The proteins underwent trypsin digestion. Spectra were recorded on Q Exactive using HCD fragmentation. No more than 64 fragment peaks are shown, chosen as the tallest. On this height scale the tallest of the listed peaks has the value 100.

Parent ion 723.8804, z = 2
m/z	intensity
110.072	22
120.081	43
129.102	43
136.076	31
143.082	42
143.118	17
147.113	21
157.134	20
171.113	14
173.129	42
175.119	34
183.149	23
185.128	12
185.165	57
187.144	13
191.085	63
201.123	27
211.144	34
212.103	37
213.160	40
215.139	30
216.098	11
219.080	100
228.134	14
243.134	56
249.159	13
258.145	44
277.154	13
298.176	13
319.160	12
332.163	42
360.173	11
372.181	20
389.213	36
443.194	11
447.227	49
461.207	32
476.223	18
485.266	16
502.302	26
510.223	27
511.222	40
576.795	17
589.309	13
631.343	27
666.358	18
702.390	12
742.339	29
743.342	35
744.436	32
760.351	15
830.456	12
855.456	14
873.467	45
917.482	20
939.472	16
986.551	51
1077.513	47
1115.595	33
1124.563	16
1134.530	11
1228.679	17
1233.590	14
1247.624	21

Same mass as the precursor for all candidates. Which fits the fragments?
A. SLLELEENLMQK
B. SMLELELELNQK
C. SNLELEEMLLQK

B

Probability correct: 99%
Ion assignments: y1-18 at 129.10, y1 at 147.11, a2 at 191.09, b2 at 219.08, y2-17 at 258.15, b3 at 332.16, y3 at 389.21, b4-18 at 443.19, b4 at 461.21, y4-17 at 485.27, y4 at 502.30, y5 at 631.34, y7-18 at 855.46, y7 at 873.47, y8 at 986.55, y9 at 1115.60, y10 at 1228.68